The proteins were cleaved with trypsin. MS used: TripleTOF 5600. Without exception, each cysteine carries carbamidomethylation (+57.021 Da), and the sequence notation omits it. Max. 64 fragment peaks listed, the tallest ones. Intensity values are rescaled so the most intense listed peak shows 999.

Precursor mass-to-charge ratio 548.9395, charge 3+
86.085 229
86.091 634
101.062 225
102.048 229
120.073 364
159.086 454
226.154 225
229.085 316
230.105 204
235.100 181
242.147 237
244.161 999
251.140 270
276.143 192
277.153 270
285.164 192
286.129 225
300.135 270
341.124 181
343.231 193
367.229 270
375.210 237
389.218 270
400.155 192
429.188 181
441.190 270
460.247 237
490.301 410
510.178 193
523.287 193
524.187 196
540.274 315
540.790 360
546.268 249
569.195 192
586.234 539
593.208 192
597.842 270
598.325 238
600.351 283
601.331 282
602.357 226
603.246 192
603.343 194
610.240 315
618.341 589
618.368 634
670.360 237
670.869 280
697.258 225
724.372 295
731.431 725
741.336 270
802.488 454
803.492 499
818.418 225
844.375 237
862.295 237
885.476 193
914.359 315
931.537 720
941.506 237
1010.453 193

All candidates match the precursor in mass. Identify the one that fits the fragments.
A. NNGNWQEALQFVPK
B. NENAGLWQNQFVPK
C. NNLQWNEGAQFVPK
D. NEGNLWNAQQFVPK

A = NNGNWQEALQFVPK. Per candidate, the matched b and y ions number 10 for A, 4 for B, 4 for C and 4 for D.

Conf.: confident
Fragment annotation: 226.154 -> y2-H2O | 244.161 -> y2 | 343.231 -> y3 | 389.218 -> internal-LQF | 400.155 -> b4 | 429.188 -> internal-NWQ | 490.301 -> y4 | 586.234 -> b5 | 601.331 -> y5-NH3 | 618.368 -> y5 | 697.258 -> b6-NH3 | 731.431 -> y6 | 802.488 -> y7 | 914.359 -> b8 | 931.537 -> y8